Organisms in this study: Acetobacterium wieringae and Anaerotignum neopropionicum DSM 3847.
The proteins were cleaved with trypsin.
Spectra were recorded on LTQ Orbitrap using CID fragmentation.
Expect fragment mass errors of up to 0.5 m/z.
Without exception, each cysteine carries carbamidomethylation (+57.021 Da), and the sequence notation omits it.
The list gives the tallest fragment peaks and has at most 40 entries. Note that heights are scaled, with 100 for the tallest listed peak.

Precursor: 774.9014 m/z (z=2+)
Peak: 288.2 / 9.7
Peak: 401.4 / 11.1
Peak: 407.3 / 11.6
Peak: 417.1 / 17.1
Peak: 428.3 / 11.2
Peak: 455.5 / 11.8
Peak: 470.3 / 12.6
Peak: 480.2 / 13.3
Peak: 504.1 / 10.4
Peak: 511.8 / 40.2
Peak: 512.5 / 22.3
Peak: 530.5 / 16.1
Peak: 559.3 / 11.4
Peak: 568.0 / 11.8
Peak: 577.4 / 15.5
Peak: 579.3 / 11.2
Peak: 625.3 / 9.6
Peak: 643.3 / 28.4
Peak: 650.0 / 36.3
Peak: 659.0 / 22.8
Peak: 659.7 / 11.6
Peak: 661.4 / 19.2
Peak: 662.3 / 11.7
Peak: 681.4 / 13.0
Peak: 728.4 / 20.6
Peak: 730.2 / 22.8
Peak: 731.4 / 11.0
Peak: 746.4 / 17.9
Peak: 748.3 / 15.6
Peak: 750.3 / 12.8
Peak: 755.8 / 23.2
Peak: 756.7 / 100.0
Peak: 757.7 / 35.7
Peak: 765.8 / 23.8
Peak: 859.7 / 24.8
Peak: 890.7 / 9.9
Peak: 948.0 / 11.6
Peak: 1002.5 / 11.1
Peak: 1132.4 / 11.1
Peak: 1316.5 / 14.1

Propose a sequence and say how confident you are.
{"MTTENLSELLEIR": "99%"}

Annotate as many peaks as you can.
650.0 -> y11-H2O^2; 643.3 -> y5; 859.7 -> y7; 765.8 -> precursor-H2O^2; 659.0 -> y11^2; 417.1 -> y3; 530.5 -> y4; 577.4 -> b5; 1316.5 -> y11; 559.3 -> b5-H2O; 1002.5 -> b9-NH3; 288.2 -> y2; 625.3 -> y5-H2O

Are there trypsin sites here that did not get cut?
No site was missed.